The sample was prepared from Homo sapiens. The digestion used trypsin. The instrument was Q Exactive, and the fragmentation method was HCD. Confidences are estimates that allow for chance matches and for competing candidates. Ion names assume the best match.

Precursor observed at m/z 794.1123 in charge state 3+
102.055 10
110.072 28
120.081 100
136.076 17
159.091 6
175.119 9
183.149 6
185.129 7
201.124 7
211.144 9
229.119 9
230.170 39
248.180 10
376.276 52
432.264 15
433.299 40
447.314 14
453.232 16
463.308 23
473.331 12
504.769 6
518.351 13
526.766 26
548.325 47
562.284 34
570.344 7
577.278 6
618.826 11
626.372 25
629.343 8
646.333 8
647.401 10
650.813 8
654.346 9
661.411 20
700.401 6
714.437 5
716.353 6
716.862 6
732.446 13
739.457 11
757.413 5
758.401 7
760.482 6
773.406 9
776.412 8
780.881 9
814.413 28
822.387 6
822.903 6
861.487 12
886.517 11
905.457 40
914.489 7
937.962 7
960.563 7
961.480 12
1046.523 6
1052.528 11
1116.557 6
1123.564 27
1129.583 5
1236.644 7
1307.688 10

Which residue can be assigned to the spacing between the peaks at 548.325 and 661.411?
The spacing comes out at 113.086. That corresponds to leucine or isoleucine (L/I), residue mass 113.084.

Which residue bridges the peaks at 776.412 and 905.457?
That is a gap of 129.045, so it matches glutamate (E) (residue mass 129.043).

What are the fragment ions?
376.276 -> y1, 433.299 -> y2, 548.325 -> y3, 661.411 -> y4, 732.446 -> y5, 861.487 -> y6, 960.563 -> y7, 629.343 -> b5, 776.412 -> b6, 905.457 -> b7, 1052.528 -> b8, 1123.564 -> b9, 1236.644 -> b10, 1307.688 -> b11, 758.401 -> b6-H2O, 185.129 -> AL internal, 201.124 -> VE-CO internal, 229.119 -> VE internal, 102.055 -> imm E, 120.081 -> imm F, 230.170 -> cleaved tag

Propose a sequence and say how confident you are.
(tmt)-GPGTSFEFALAIVEALN(deam)GK(tmt) - very strong, 99%

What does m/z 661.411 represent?
m/z 661.411 represents y4, namely the last 4 residues (LNGK), charge 1+.

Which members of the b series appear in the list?
b5, b6, b7, b8, b9, b10 and b11.

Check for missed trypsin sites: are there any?
No missed cleavages.